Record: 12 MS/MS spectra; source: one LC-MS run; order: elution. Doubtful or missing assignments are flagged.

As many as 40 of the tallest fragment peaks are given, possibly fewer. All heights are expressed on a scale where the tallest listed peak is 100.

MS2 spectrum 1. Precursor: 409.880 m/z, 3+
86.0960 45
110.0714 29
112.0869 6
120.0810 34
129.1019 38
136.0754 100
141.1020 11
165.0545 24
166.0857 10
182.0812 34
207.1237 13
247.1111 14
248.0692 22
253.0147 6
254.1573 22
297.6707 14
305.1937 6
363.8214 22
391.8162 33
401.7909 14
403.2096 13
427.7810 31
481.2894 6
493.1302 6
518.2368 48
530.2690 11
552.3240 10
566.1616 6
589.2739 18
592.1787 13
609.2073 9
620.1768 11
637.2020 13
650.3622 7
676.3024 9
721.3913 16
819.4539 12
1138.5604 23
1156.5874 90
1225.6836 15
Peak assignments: -
Match: unknown
Precursor neutral mass: 1226.618 Da

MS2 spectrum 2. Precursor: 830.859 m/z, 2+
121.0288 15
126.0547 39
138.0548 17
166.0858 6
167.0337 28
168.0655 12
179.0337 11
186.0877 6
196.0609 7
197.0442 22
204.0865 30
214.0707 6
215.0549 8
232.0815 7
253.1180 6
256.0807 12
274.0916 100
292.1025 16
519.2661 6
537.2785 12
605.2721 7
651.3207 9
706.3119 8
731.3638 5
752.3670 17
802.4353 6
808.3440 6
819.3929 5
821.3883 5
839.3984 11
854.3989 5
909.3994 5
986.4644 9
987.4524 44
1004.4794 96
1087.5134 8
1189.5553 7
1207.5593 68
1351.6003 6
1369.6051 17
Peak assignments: -
Match: none found
Precursor neutral mass: 1659.703 Da

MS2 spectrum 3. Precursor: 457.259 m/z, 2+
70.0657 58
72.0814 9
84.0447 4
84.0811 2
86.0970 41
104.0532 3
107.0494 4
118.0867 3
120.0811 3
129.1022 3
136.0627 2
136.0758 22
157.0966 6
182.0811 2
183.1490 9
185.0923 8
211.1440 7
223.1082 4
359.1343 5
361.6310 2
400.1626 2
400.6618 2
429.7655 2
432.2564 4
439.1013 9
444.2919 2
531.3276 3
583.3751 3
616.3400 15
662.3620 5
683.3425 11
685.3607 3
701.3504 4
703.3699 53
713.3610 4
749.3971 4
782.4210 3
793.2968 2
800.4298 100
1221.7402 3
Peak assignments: 70.0657: Imm-P | 72.0814: Imm-V | 86.0970: Imm-L/I | 118.0867: y1 | 157.0966: internal-PS-CO | 183.1490: a2 | 185.0923: internal-PS | 211.1440: b2 | 444.2919: y4 | 616.3400: y6 | 685.3607: y7-H2O | 703.3699: y7 | 782.4210: y8-H2O | 800.4298: y8
Match: LPSGDRVAV
Estimated probability: 0.95
Protein match: E3 ubiquitin-protein ligase TRIM56 (TRIM56, Q9BRZ2)
Location: 597-605
Precursor neutral mass: 912.503 Da
Order not fixed by the main ion series: G4-D5, R6-A8

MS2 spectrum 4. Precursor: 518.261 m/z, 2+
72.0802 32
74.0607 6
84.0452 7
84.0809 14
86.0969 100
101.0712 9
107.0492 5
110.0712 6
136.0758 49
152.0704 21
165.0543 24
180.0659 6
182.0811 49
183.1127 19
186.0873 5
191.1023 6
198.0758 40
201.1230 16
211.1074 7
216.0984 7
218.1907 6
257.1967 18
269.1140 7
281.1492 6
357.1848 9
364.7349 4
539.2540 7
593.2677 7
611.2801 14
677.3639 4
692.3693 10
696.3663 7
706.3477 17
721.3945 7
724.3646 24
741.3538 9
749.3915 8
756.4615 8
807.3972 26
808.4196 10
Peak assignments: -
Match: no confident match
Precursor neutral mass: 1034.507 Da

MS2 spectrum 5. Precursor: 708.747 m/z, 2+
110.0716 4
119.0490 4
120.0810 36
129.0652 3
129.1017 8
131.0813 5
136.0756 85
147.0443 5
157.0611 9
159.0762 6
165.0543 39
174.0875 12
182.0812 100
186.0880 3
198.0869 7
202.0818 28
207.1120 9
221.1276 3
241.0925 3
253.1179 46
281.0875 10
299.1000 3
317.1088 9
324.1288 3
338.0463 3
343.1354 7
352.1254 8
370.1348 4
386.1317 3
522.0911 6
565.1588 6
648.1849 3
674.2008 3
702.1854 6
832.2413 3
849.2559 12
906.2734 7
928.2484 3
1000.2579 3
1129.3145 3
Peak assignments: -
Match: unassigned
Precursor neutral mass: 1415.479 Da

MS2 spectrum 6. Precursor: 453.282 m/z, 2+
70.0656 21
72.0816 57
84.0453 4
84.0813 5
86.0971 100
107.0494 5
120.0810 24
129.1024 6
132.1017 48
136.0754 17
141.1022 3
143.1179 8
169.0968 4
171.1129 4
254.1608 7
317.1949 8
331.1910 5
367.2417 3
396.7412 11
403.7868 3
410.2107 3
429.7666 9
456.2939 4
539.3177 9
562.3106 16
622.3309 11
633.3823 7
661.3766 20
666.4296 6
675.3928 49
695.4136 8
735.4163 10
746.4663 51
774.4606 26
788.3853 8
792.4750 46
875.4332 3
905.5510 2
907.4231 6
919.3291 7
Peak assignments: 70.0656: Imm-P | 72.0816: Imm-V | 86.0971: Imm-L/I | 132.1017: y1 | 254.1608: internal-PR | 367.2417: b3 | 396.7412: y7²⁺ | 539.3177: y5 | 562.3106: internal-PRPPN | 661.3766: internal-PRPPNV | 675.3928: b6 | 695.4136: y6 | 746.4663: a7 | 774.4606: b7 | 792.4750: y7 | 905.5510: precursor
Match: LPRPPNVL
Estimated probability: 0.60
Not ruled out: IPRPPGGVL (confidence 0.25)
Different peptides fit this precursor.
Precursor neutral mass: 904.549 Da

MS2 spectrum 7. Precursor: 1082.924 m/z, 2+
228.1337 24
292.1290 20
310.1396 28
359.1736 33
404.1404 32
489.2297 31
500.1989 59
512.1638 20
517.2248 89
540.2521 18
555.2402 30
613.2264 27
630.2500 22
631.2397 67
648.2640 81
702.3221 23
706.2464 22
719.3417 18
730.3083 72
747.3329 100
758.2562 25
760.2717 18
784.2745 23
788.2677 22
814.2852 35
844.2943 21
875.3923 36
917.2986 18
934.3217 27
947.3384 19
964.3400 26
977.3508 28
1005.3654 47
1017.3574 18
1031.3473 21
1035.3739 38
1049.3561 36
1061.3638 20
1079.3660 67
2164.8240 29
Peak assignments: -
Match: no peptide assigned
Precursor neutral mass: 2163.833 Da

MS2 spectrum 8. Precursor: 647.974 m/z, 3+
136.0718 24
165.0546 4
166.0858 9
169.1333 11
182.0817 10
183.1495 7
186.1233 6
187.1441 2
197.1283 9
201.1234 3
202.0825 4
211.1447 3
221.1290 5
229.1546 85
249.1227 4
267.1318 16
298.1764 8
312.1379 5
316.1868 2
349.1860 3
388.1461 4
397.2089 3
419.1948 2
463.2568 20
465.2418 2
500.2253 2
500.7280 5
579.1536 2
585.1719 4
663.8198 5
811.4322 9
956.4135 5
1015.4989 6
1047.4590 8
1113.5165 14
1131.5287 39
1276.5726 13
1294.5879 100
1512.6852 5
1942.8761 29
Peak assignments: -
Match: unassigned
Precursor neutral mass: 1940.900 Da

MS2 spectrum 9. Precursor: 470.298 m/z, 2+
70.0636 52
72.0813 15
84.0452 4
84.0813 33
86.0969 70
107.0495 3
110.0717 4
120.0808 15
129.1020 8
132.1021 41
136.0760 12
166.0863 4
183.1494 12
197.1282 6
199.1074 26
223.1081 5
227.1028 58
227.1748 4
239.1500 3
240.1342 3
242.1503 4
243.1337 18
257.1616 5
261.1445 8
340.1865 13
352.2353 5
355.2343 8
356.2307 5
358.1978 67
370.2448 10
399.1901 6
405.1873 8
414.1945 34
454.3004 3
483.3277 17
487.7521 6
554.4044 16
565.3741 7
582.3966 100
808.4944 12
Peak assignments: 70.0636: Imm-P | 72.0813: Imm-V | 84.0452: Imm-E-H2O | 84.0813: Imm-K-NH3 | 86.0969: Imm-L/I | 132.1021: y1 | 197.1282: internal-VP | 199.1074: internal-PE-CO | 227.1028: internal-PE | 227.1748: internal-IL | 239.1500: b2-H2O | 240.1342: b2-NH3 | 242.1503: internal-QI | 243.1337: y2-H2O | 257.1616: b2 | 261.1445: y2 | 340.1865: y3-H2O | 352.2353: b3-H2O | 355.2343: internal-QIL | 358.1978: y3 | 370.2448: b3 | 454.3004: internal-QILV | 483.3277: b4 | 554.4044: a5 | 565.3741: b5-NH3 | 582.3966: b5 | 808.4944: b7
Match: KQILVPEL
Estimated probability: 0.95
Protein match: Endoribonuclease Dicer (DICER1, Q9UPY3)
Location: 1030-1037
Precursor neutral mass: 938.581 Da
Order not fixed by the main ion series: K1-Q2

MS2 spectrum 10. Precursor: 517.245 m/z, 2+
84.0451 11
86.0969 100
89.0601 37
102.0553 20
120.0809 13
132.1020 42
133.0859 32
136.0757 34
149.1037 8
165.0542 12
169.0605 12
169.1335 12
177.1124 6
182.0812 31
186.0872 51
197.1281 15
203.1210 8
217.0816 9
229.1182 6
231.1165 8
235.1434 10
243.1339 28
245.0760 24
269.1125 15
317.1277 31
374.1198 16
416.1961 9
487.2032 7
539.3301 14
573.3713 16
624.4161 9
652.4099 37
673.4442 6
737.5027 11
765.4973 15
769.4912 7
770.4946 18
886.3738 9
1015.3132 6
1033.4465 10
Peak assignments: 84.0451: Imm-E-H2O | 86.0969: Imm-L/I | 102.0553: Imm-E | 132.1020: y1 | 169.0605: b2-NH3 | 186.0872: b2 | 243.1339: y2-H2O | 317.1277: b3 | 374.1198: internal-DEE | 416.1961: b4 | 487.2032: y4-H2O
Match: GQMVIDEEL
Estimated probability: 0.85
Protein match: Proteasome subunit beta type-4 (PSMB4, P28070)
Location: 113-121
Precursor neutral mass: 1032.475 Da
Order not fixed by the main ion series: G1-Q2, I5-E8

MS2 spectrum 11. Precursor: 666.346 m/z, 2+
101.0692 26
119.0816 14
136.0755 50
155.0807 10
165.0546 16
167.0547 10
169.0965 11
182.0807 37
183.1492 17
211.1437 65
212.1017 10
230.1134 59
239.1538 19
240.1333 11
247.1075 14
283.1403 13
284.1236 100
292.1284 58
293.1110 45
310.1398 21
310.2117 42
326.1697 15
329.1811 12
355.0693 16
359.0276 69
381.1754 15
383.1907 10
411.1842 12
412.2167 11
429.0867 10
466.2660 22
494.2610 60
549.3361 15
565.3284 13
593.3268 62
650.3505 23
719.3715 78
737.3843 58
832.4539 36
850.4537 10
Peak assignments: 101.0692: Imm-Q | 136.0755: Imm-Y | 169.0965: b2 | 182.0807: y1 | 183.1492: internal-PL-CO | 211.1437: internal-PL | 212.1017: internal-TQ-H2O | 230.1134: internal-TQ | 284.1236: b3 | 292.1284: y2-H2O | 293.1110: y2-NH3 | 310.1398: y2 | 310.2117: internal-PLV | 326.1697: internal-DPL | 329.1811: internal-GSIA | 381.1754: b4 | 411.1842: y3 | 466.2660: a5 | 494.2610: b5 | 593.3268: b6 | 650.3505: b7 | 719.3715: b8-H2O | 737.3843: b8 | 832.4539: b9-H2O | 850.4537: b9
Match: PADPLVGSIATQY
Estimated probability: 0.99
Precursor neutral mass: 1330.677 Da
Order not fixed by the main ion series: P1-A2

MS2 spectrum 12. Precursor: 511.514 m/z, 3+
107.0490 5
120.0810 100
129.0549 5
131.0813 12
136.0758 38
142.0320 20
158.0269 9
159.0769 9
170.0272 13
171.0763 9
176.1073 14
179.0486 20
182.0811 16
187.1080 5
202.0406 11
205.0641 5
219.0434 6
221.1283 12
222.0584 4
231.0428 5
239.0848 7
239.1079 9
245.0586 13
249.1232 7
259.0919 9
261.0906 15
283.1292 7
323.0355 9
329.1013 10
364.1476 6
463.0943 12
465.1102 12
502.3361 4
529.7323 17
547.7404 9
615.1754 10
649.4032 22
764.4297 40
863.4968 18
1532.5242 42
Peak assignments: -
Match: unidentified
Precursor neutral mass: 1531.520 Da

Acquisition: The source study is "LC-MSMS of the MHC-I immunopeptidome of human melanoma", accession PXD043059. The biological source of the sample is Homo sapiens. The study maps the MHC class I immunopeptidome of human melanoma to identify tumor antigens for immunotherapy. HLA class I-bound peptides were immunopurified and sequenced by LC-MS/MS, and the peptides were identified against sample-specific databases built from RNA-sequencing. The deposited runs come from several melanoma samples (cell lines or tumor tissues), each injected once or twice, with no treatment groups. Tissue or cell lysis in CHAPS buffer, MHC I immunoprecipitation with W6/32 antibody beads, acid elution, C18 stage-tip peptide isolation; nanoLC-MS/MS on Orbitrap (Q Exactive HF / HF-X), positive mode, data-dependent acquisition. Experimental condition: extract: MHC class I immunoprecipitated peptides. Undigested sample; no protease applied.